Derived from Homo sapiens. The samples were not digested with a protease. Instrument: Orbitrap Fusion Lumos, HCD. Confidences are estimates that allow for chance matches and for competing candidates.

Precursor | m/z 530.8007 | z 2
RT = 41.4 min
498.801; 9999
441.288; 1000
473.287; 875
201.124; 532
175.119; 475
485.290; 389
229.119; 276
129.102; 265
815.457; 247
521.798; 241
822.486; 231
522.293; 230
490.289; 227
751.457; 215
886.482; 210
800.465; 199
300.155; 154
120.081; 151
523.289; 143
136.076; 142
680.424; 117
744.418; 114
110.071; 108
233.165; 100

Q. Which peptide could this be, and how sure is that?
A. DLALRM[Oxidation]AVR - almost certain, 99%

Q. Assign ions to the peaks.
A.
175.119	y1
201.124	a2
229.119	b2
300.155	b3
441.288	y8-CH4SO²⁺
473.287	y8²⁺
498.801	precursor-CH4SO²⁺
521.798	precursor-H2O²⁺
522.293	precursor-NH3²⁺
744.418	y6-NH3
815.457	y7-NH3
822.486	b8-CH4SO
886.482	b8

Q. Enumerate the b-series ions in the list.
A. b2, b3 and b8.

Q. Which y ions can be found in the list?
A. y1 and y8.

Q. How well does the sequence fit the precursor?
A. The theoretical m/z is 530.8002, which gives an error of +0.9 ppm.